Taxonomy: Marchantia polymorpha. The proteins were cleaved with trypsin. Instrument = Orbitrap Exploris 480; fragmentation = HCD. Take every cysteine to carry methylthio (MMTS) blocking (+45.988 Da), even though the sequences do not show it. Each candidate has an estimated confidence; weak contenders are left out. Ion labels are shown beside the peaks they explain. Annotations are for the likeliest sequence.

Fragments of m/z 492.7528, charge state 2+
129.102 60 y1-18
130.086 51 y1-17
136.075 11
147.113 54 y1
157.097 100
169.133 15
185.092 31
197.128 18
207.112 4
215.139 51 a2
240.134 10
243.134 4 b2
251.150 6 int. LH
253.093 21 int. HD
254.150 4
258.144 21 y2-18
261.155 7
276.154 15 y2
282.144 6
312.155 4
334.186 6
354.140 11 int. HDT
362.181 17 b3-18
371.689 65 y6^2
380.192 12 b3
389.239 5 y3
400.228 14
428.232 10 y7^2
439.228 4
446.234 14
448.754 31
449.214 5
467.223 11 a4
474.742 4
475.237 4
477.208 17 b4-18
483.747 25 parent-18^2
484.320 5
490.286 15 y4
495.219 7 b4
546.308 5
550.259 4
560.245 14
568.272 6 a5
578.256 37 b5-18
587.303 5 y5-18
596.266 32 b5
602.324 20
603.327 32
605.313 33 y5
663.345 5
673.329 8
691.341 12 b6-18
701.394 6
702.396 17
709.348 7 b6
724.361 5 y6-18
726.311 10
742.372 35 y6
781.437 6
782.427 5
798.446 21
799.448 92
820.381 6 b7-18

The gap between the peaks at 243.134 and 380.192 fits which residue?
The match is histidine (H): gap 137.058, residue mass 137.059.

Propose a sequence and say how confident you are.
ELHDTLEK [0.99]
Probably co-isolated: SPPVGVGQGGK [z=2] - b2 185.092, y3 261.155, b3 282.144, y5 446.234, y7 602.324, y8 701.394, y9 798.446